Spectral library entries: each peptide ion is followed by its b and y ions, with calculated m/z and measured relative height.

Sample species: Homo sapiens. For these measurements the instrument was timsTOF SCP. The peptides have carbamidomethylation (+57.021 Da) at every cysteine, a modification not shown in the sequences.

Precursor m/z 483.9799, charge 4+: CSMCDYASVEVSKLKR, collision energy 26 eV
[248.070,267] b2
[303.214,308] y2
[316.216,530] y5 2+
[365.750,414] y6 2+
[379.110,116] b3
[416.298,247] y3
[430.272,999] y7 2+
[479.806,313] y8 2+
[523.322,404] y9 2+
[539.141,227] b4
[544.393,404] y4
[558.840,328] y10 2+
[631.425,282] y5
[640.372,232] y11 2+
[654.168,288] b5
[730.493,136] y6
[817.231,166] b6
[859.536,318] y7

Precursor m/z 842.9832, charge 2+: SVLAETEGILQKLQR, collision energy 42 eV
[300.192,336] b3
[371.229,287] b4
[416.262,999] y3
[672.415,781] y5
[785.499,504] y6
[955.605,504] y8

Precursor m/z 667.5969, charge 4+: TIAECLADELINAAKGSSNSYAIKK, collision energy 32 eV
[275.208,428] y2
[286.176,552] b3
[388.292,599] y3
[415.219,457] b4
[459.329,457] y4
[499.269,657] y9 2+
[527.780,523] y10 2+
[575.249,504] b5
[627.346,466] y12 2+
[662.865,999] y13 2+
[688.333,409] b6
[719.886,875] y14 2+
[776.428,752] y15 2+
[823.467,428] y7
[832.970,352] y16 2+
[874.398,714] b8
[897.491,219] y17 2+
[910.499,200] y8
[955.005,342] y18 2+
[990.523,361] y19 2+
[1003.440,285] b9
[1054.553,390] y10

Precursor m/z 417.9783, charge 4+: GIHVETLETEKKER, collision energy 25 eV
[304.162,352] y2
[308.172,854] b3
[395.725,608] y6 2+
[407.240,229] b4
[432.257,737] y3
[460.246,391] y7 2+
[516.788,999] y8 2+
[536.283,380] b5
[555.277,402] b10 2+
[560.352,318] y4
[567.312,290] y9 2+
[619.325,357] b11 2+
[637.330,340] b6
[689.394,268] y5
[790.442,234] y6
[919.484,285] y7

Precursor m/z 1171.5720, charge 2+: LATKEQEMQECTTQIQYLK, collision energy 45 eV
[423.260,999] y3
[543.314,355] b5
[551.319,528] y4
[664.403,250] y5
[792.461,538] y6
[800.415,384] b7
[893.509,471] y7